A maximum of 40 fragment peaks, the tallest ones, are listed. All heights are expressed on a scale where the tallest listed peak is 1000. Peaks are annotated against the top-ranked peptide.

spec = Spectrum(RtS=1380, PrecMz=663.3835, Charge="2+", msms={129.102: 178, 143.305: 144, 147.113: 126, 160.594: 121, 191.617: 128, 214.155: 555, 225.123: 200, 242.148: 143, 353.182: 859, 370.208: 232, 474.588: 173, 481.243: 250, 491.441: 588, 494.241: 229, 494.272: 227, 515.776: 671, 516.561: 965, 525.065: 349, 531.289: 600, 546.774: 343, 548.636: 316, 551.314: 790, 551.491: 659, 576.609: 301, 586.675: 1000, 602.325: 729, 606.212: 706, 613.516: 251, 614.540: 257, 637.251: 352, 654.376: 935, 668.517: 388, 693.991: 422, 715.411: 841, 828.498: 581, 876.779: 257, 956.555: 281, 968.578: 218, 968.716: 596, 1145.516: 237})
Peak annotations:
m/z 147.11: y1
m/z 531.29: y5
m/z 602.33: y6
m/z 715.41: y7
m/z 828.50: y8
m/z 956.56: y9
m/z 242.15: b2
m/z 370.21: b3
m/z 129.10: y1-18
m/z 225.12: b2-17
m/z 353.18: b3-17
m/z 481.24: b4-17
m/z 214.16: a2
m/z 654.38: precursor-18^2
Likeliest peptide: QIQQLIAAQNAK, 99%
Modified residues: none; Chemical formula: C57H100N18O18; Theoretical neutral mass: 1324.7463 Da; Mass error: +4.6 ppm; Backbone bonds with an ion: 7 of 11; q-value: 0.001; Protein's organism: Spironucleus salmonicida; Neutral mass: 1324.752 Da; Order not fixed by the main ion series: Q1-I2, A8-A11

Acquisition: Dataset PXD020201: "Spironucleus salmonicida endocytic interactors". Species: Spironucleus salmonicida. Recorded for this sample: extract: native anti-HA co-immunoprecipitation eluate. Digested with trypsin. Instrument used: Orbitrap Fusion Lumos.